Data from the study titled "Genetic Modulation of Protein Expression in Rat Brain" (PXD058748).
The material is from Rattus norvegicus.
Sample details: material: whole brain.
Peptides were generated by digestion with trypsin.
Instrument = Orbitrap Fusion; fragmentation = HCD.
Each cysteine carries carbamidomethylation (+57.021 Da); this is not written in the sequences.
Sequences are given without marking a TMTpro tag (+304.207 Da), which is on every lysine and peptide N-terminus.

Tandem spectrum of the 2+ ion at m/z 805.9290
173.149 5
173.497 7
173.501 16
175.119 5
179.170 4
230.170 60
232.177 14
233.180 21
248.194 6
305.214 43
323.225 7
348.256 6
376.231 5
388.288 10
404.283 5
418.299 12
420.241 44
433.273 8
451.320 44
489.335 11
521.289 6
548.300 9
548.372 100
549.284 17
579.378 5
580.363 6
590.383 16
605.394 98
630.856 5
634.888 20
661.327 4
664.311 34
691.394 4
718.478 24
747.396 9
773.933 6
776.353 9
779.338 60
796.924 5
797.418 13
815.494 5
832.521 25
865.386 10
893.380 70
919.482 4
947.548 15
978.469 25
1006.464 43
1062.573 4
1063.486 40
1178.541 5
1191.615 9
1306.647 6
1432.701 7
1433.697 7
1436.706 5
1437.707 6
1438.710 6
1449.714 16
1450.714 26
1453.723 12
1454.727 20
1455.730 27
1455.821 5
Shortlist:
- DEDDNLGPK: 99%
Calculated monoisotopic mass: 1609.8445 Da
Backbone bonds with an ion: 8 of 8
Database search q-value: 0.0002
Protein: Fibroblast growth factor receptor substrate 2 (Frs2, A0A8I6A9E6)
Residues: 376-384
Precursor neutral mass: 1609.843 Da
Annotation:
y1	451.320
y2	548.372
y3	605.394
y4	718.478
y5	832.521
y6	947.548
y7	1062.573
y8	1191.615
b1	420.241
b2	549.284
b3	664.311
b4	779.338
b5	893.380
b6	1006.464
b7	1063.486
y5-NH3	815.494
a2	521.289
a5	865.386
a6	978.469
precursor-H2O^2+	796.924
precursor-NH3^2+	797.418
whole tag	305.214